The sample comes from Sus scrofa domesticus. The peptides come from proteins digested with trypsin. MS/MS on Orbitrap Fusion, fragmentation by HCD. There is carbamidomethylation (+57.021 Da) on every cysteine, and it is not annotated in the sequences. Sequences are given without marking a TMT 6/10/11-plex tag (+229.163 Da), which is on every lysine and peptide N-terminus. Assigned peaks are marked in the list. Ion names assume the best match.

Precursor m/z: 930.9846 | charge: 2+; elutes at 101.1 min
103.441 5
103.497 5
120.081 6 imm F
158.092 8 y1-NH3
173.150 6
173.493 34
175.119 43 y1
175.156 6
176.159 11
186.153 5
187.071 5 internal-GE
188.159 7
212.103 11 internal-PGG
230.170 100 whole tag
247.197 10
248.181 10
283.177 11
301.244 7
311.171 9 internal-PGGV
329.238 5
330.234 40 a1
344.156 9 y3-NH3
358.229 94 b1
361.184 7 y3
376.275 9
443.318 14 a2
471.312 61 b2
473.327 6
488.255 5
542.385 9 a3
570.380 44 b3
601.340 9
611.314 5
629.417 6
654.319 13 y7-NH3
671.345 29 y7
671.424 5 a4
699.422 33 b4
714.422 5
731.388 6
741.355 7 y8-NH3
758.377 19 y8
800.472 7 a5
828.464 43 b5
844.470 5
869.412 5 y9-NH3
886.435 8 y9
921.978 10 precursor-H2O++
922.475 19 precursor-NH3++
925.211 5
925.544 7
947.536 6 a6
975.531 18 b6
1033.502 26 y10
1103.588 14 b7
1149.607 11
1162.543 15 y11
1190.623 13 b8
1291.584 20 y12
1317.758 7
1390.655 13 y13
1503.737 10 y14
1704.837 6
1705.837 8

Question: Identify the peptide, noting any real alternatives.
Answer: QLVEEFQSPGGVGER, probability 0.99

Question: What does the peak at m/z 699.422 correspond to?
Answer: The signal at m/z 699.422 corresponds to b4, namely the first 4 residues (QLVE), charge 1+.